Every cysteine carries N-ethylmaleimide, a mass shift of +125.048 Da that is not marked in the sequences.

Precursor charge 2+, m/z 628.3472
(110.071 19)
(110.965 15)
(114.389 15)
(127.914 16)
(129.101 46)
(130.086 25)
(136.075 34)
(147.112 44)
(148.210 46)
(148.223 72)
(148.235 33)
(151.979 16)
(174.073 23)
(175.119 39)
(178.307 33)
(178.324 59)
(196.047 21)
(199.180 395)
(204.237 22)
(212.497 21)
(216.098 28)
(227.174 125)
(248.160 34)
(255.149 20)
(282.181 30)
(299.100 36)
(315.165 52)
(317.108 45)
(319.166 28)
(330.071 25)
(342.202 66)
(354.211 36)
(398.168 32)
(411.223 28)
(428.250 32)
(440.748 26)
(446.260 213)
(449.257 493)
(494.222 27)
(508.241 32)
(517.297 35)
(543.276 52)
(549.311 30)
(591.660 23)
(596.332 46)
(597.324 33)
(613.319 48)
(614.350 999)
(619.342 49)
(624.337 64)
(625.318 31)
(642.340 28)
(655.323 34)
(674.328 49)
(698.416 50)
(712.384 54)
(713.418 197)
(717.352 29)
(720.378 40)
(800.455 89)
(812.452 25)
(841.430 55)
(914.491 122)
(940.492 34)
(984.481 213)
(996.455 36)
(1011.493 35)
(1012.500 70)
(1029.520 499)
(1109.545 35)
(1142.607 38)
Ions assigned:
129.101 → y1-H2O+
130.086 → y1-NH3+
147.112 → y1+
199.180 → a2+
227.174 → b2+
248.160 → y2+
299.100 → internal DNS-H2O
317.108 → internal DNS
342.202 → b3+
428.250 → y4-H2O+
446.260 → y4+
517.297 → y5+
543.276 → b5+
597.324 → y6-NH3+
614.350 → y6+
619.342 → parent-H2O++
624.337 → b6-H2O+
625.318 → b6-NH3+
642.340 → b6+
713.418 → y7+
800.455 → y8+
914.491 → y9+
1012.500 → y10-NH3+
1029.520 → y10+
1142.607 → y11+
Proposed peptides:
1. LLDNSVPAPTTK - secure
Matched intensity: 61%; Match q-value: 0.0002; Neutral mass: 1254.680 Da; Cleavage: one end was not made by the enzyme; Residues whose order the peaks leave open: P9-T10

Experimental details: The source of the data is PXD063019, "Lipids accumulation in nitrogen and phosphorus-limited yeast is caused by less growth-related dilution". Organisms in this study: Yarrowia lipolytica and Rhodotorula toruloides. The study tests whether lipid accumulation in nitrogen- or phosphorus-limited oleaginous yeasts comes from higher lipid biosynthetic flux or from less dilution by growth, using 13C-glucose tracing and quantitative proteomics in Rhodotorula toruloides and Yarrowia lipolytica. These runs are label-free, absolute-quantification proteomics of R. toruloides lysate spiked with the UPS2 standard and fractionated by reverse-phase HPLC. Recorded for this sample: strain: IFO0880; material: cells; method: label-free data-dependent acquisition, Orbitrap Fusion Lumos. Proteins were digested with trypsin. Acquired with HCD fragmentation.